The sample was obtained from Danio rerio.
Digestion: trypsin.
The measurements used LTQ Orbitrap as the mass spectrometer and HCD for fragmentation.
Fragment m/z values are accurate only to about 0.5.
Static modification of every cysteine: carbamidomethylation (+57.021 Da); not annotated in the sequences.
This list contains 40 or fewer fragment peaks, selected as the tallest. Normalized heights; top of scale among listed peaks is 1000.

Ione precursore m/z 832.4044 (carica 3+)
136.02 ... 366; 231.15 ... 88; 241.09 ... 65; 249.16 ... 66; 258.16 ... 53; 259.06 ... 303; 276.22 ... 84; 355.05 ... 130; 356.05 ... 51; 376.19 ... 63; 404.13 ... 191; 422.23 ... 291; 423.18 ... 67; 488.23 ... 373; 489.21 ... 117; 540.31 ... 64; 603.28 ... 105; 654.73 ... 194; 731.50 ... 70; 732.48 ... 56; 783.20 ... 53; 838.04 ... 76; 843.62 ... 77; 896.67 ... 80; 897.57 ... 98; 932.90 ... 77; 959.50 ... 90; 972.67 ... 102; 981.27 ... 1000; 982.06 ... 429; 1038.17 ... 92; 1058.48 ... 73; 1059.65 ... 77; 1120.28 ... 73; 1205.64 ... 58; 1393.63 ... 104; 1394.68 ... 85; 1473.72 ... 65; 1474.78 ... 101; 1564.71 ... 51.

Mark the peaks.
y2 276.22, y4 488.23, y5 603.28, y6 731.50, y8 959.50, y9 1058.48, y10 1205.64, y12 1393.63, y17++ 932.90, y18++ 981.27, y18+++ 654.73, b2 259.06, b3 422.23, y2-H2O 258.16, b2-H2O 241.09, b3-H2O 404.13, a2 231.15, Imm-Y 136.02, b3 M+1 423.18, y4 M+1 489.21, y12 M+1 1394.68

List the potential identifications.
EEYLPATQGLGMFVEVKDPDEK
Posterior probability: 0.99

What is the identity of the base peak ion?
You are looking at y18++ at m/z 981.27, which corresponds to the last 18 residues (PATQGLGMFVEVKDPDEK), charge 2+.

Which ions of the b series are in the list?
b2 and b3.

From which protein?
Tmed9 protein (tmed9, Q561X2), residues 62 to 83.

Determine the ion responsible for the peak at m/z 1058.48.
Peak at m/z 1058.48, assigned y9: the last 9 residues (VEVKDPDEK), charge 1+.